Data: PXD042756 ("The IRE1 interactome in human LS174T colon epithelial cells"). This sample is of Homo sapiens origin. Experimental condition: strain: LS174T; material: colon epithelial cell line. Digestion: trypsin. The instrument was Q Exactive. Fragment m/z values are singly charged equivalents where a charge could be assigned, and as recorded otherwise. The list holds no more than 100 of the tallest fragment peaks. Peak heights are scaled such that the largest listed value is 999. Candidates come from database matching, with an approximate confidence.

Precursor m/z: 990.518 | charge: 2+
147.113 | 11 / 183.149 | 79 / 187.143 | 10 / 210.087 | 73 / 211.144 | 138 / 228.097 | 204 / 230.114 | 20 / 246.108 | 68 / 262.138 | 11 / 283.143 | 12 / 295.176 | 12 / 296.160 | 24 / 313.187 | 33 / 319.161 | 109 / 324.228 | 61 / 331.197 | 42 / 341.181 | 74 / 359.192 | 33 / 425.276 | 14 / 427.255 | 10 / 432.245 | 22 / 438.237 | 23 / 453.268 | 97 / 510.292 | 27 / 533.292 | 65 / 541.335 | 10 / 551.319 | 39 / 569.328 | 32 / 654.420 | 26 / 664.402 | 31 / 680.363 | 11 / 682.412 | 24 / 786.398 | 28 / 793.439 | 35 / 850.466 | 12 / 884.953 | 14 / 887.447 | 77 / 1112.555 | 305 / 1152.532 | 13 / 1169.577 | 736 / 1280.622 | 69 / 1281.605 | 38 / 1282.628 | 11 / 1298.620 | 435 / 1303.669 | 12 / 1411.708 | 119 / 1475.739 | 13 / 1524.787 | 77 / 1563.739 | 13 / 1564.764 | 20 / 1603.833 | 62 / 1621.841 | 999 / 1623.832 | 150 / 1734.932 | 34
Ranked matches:
#1 GSTLPLLEGPQTD(-h2o)GVTIGDK, probability 85%
Modifications: dehydration on D13 | Calculated monoisotopic mass: 1979.0211 Da | Explained intensity: 89% | Bonds covered: 14 of 19 | Neutral mass: 1979.021 Da
What each peak is: 147.113: y1, 183.149: internal LP-CO, 211.144: internal LP, 228.097: b3-H2O, 230.114: internal QT, 246.108: b3, 262.138: y2, 319.161: y3, 324.228: internal LPL, 331.197: a4, 341.181: b4-H2O, 359.192: b4, 425.276: internal TLPL, 432.245: y4, 438.237: b5-H2O, 453.268: internal PLLE, 510.292: internal PLLEG, 533.292: y5, 541.335: a6, 551.319: b6-H2O, 569.328: b6, 654.420: a7, 664.402: b7-H2O, 682.412: b7, 786.398: y8, 793.439: b8-H2O, 850.466: b9-H2O, 887.447: y9, 1112.555: y11, 1169.577: y12, 1281.605: y13-NH3, 1298.620: y13, 1411.708: y14, 1524.787: y15, 1603.833: y16-H2O, 1621.841: y16, 1734.932: y17